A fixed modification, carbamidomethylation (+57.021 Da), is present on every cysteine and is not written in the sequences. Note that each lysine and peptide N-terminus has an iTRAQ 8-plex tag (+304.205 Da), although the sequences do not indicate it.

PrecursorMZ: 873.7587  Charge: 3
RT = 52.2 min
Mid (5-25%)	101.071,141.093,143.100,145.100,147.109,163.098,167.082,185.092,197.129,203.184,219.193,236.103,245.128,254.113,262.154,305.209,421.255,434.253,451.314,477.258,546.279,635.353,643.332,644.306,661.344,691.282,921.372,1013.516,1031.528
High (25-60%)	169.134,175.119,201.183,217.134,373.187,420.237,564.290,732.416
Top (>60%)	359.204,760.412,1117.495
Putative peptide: DGSPVPSSPFQVPVTEGCDPSR
Conf.: very strong
PTMs: only the fixed ones
Molecular formula: C105[13C]7H175N30[15N]O39S
Calculated mass: 2618.2589 Da
Error: -1.8 ppm
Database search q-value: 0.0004
Protein: Filamin-A (FLNA, P21333)
Residues: 1336-1357
Taxon: Homo sapiens
Precursor neutral mass: 2618.254 Da
Order not fixed by the main ion series: P6-S8, P9-V12, P13-V14, T15-E16, G17-D19
Ions assigned: [(101.07, "Q immonium"), (167.08, "internal-SP-H2O"), (169.13, "internal-PV-CO"), (175.12, "y1"), (185.09, "internal-SP"), (197.13, "internal-PV"), (245.13, "y2-NH3"), (262.15, "y2"), (359.20, "y3"), (373.19, "internal-PFQ"), (420.24, "b1"), (477.26, "b2"), (546.28, "b3-H2O"), (564.29, "b3"), (643.33, "b4-H2O"), (644.31, "internal-PSSPFQ"), (661.34, "b4"), (691.28, "y6"), (732.42, "a5"), (760.41, "b5"), (921.37, "y8"), (1013.52, "b8-H2O"), (1031.53, "b8"), (1117.50, "y10")]

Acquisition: Source organism: Homo sapiens. Recorded for this sample: material: uterosacral ligament connective tissue. The protease used was trypsin. Spectra were acquired on Q Exactive.